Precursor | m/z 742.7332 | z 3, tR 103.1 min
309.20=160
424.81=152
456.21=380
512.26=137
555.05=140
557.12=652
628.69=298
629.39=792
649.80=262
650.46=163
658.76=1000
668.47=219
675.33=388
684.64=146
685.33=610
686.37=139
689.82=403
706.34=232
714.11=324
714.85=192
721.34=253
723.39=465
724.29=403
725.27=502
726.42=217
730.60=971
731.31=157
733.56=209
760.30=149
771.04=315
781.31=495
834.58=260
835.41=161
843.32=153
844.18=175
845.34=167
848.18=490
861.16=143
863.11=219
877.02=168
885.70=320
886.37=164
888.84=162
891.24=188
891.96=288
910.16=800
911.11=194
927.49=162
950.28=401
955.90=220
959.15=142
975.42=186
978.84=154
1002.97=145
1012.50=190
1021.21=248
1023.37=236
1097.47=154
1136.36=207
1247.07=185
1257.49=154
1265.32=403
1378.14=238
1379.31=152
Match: ALLELQLEPEELYQTFQR(+6)
Chance of being right: 50%
Competing matches: ALLELQLEPEEIYQTFQR(+6) (prob. 50%)
Mass alone cannot separate the I and L versions.
Marked peaks (best match): 658.76 (y10++), 910.16 (b8), 557.12 (y4), 685.33 (y5), 781.31 (b7), 848.18 (y6), 723.39 (y11++), 689.82 (b12++), 1265.32 (b11), 950.28 (b16-H2O++), 456.21 (y3), 885.70 (b15++), 771.04 (b13++ or y12-H2O++), 1023.37 (b17++), 1136.36 (b10), 911.11 (b8 iso1), 844.18 (y13++), 877.02 (b15-H2O++), 309.20 (y2), 424.81 (y6++), 686.37 (y5 iso1)

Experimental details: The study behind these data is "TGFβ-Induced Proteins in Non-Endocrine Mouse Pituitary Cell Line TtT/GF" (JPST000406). Derived from Mus musculus. Recorded for this sample: strain: TtT/GF; material: cultured cells; silac mix: vehicle (light) and SB431542 TGFβ receptor I inhibitor (heavy); fraction: fraction 2. The protease here was trypsin. The mass spectrometer used for acquisition was LTQ Orbitrap. Fragments were measured at unit resolution, so match them within 0.5 m/z.